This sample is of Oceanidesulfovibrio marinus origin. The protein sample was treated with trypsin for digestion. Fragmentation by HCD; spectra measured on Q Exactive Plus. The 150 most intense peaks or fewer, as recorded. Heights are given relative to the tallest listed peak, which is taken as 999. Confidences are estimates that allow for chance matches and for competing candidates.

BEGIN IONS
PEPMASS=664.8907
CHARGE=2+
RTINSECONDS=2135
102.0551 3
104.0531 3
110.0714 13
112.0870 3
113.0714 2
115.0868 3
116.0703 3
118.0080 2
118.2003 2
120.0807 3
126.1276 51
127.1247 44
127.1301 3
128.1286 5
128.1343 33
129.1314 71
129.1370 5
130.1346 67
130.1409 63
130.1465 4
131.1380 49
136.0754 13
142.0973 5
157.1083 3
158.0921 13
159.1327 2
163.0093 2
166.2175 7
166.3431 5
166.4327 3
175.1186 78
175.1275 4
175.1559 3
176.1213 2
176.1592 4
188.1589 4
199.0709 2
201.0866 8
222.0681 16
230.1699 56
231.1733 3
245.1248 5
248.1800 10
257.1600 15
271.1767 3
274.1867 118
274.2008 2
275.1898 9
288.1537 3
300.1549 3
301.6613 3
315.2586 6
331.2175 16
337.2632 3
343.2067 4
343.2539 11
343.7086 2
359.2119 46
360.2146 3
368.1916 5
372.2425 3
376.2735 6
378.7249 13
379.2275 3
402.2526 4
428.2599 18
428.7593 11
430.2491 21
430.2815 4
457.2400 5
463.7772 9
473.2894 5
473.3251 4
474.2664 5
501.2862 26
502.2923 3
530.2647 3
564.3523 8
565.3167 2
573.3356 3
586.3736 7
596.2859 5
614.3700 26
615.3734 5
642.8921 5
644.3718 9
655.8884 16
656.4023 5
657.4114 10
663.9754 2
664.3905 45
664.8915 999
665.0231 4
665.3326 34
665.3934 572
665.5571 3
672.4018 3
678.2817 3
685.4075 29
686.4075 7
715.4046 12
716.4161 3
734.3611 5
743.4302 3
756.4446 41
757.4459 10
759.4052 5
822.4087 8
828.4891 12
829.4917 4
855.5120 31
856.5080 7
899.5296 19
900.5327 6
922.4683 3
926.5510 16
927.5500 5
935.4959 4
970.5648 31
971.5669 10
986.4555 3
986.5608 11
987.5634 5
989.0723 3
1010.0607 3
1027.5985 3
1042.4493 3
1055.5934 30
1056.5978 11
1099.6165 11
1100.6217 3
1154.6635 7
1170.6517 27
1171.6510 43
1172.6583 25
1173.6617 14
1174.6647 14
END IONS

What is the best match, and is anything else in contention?
(+229.16)-EAALAAVAEVR (very high, 99%)

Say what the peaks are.
175.1186 y1+, 274.1867 y2+, 474.2664 y4+, 573.3356 y5+, 644.3718 y6+, 715.4046 y7+, 828.4891 y8+, 899.5296 y9+, 970.5648 y10+, 359.2119 b1+, 430.2491 b2+, 501.2862 b3+, 614.3700 b4+, 685.4075 b5+, 756.4446 b6+, 855.5120 b7+, 926.5510 b8+, 1055.5934 b9+, 1154.6635 b10+, 157.1083 y1-H2O+, 158.0921 y1-NH3+, 257.1600 y2-NH3+, 457.2400 y4-NH3+, 331.2175 a1+, 402.2526 a2+, 473.2894 a3+, 586.3736 a4+, 657.4114 a5+, 1027.5985 a9+, 655.8884 precursor-H2O++, 664.8915 precursor++, 201.0866 internal AE, 300.1549 internal VAE, 102.0551 imm(E), 112.0870 imm(R-NH3), 230.1699 intact tag, 126.1276 tag reporter, 127.1247 tag reporter, 127.1301 tag reporter, 128.1286 tag reporter, 128.1343 tag reporter, 129.1314 tag reporter, 129.1370 tag reporter, 130.1346 tag reporter, 130.1409 tag reporter, 130.1465 tag reporter, 131.1380 tag reporter, 176.1213 y1+ isotope, 231.1733 intact tag isotope, 275.1898 y2+ isotope, 360.2146 b1+ isotope, 502.2923 b3+ isotope, 615.3734 b4+ isotope, 665.3934 precursor++ isotope, 686.4075 b5+ isotope, 757.4459 b6+ isotope, 829.4917 y8+ isotope, 856.5080 b7+ isotope, 900.5327 y9+ isotope, 927.5500 b8+ isotope, 971.5669 y10+ isotope, 1056.5978 b9+ isotope

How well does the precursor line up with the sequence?
Calculation gives m/z 664.8904, hence an error of +0.4 ppm.

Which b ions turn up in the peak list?
b1, b2, b3, b4, b5, b6, b7, b8, b9 and b10.

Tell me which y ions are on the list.
y1, y2, y4, y5, y6, y7, y8, y9 and y10.

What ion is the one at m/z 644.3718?
The identity of the m/z 644.3718 peak is y6+: the last 6 residues (AVAEVR), charge 1+.